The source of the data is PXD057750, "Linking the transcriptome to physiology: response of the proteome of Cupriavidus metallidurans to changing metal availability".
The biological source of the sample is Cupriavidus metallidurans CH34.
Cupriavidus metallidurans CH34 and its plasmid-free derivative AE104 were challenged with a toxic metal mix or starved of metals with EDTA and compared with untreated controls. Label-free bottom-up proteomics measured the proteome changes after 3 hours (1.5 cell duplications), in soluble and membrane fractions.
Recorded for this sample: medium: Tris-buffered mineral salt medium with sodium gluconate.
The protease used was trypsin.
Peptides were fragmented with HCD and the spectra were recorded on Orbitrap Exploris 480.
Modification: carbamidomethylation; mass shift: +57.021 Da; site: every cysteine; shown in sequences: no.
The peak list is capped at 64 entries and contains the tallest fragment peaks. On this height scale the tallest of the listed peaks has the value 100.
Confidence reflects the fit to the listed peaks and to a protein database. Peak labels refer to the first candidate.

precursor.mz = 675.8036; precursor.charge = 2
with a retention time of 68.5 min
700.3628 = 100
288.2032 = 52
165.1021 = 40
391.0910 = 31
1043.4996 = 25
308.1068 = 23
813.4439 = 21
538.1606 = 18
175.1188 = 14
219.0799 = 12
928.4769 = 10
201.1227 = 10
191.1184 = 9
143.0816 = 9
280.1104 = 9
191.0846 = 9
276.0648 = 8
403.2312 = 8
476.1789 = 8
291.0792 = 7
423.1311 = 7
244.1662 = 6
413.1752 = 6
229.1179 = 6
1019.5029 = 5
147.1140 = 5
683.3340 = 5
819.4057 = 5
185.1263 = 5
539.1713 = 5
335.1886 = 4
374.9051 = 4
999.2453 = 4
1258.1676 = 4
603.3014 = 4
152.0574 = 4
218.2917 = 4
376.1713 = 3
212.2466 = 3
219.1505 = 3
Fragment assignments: 175.1188 y1 | 201.1227 int DI-CO | 229.1179 int DI | 276.0648 int CD | 280.1104 a2 | 288.2032 y2 | 308.1068 b2 | 391.0910 int CDD | 403.2312 y3 | 423.1311 b3 | 538.1606 b4 | 683.3340 y6-NH3 | 700.3628 y6 | 813.4439 y7 | 928.4769 y8 | 1043.4996 y9
Best match: FCDDIPAEDLR 0.99
Monoisotopic mass: 1349.5922 Da; Intensity explained: 67%; Cleavages seen: 7 of 10; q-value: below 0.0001; From protein: Threonine synthase (thrC, Q1LLY2); Location: 62-72; Precursor neutral mass: 1349.593 Da; Residues whose order the peaks leave open: F1-C2, P6-E8